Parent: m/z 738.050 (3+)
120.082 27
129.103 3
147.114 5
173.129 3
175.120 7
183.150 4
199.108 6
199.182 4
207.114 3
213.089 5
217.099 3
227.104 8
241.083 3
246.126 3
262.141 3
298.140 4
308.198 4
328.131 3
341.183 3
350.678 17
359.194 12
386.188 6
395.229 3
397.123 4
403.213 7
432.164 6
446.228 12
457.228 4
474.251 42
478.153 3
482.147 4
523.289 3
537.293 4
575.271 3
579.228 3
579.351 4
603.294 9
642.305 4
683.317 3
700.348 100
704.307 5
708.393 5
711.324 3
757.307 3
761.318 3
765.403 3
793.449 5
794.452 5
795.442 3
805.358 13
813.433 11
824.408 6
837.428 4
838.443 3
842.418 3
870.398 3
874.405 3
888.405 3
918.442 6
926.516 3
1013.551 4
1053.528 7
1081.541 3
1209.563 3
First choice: GASPPISAIEEFSIIPEAPMR (0.99)
Molecular formula: C99H158N24O31S
Theoretical neutral mass: 2211.1246 Da
Share of listed intensity explained: 60%
Measured neutral mass: 2211.128 Da
Order not shown by the fragments: G1-I6, S7-I9, E10-F12, P19-M20
Explained peaks: 175.12 [y1] | 403.21 [y3] | 474.25 [y4] | 603.29 [y5] | 700.35 [y6] | 350.68 [y6++] | 813.43 [y7] | 926.52 [y8] | 1013.55 [y9] | 523.29 [b6] | 794.45 [b9] | 386.19 [y3-NH3] | 457.23 [y4-NH3] | 683.32 [y6-NH3] | 199.11 [int. PE-CO] | 227.10 [int. PE] | 298.14 [int. PEA] | 308.20 [int. PPI] | 395.23 [int. SPPI] | 579.35 [int. PPISAI] | 120.08 [imm. F]

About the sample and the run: Organism of origin: Homo sapiens. The technique used to fragment the peptides was HCD.